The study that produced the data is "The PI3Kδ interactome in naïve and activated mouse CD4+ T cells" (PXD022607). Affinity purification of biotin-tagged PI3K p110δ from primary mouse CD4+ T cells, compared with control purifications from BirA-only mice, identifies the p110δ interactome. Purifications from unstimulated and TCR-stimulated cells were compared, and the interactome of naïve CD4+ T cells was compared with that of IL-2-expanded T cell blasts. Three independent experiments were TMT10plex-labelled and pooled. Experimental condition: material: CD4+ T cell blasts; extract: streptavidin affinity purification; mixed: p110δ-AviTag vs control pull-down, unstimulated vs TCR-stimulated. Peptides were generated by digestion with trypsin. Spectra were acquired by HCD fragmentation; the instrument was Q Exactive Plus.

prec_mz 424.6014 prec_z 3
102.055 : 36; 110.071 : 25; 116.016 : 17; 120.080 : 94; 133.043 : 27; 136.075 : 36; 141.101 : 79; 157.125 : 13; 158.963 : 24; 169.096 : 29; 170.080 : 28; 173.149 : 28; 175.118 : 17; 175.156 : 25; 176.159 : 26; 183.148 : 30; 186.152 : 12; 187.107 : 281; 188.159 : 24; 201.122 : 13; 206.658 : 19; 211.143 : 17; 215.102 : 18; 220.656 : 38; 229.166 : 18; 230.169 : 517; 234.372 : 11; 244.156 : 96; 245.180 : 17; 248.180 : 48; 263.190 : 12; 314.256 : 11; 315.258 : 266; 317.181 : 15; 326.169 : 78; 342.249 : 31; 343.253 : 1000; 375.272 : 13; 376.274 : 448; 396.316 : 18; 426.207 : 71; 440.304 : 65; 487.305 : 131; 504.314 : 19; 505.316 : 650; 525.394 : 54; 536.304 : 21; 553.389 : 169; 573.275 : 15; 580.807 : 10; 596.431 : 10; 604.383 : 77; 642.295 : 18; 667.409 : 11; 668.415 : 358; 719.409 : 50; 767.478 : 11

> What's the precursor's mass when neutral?
Using (m/z − 1.00728) × 3, the mass is 1270.782 Da.

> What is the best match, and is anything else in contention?
[+229.1629]-IPLN[+0.9840]VEK[+229.1629]
Probability correct: 0.99

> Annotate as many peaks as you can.
imm(E)	102.06
int PL-CO	183.15
int N[+0.9840]V-CO	187.11
int PL	211.14
int N[+0.9840]V	215.10
intact tag	230.17
y2-H2O^2	244.16
a1	315.26
int PLN[+0.9840]	326.17
b1	343.25
y1	376.27
b2	440.30
y2-H2O	487.31
y2	505.32
a3	525.39
b3	553.39
y3	604.38
b4	668.42
y4	719.41
b5	767.48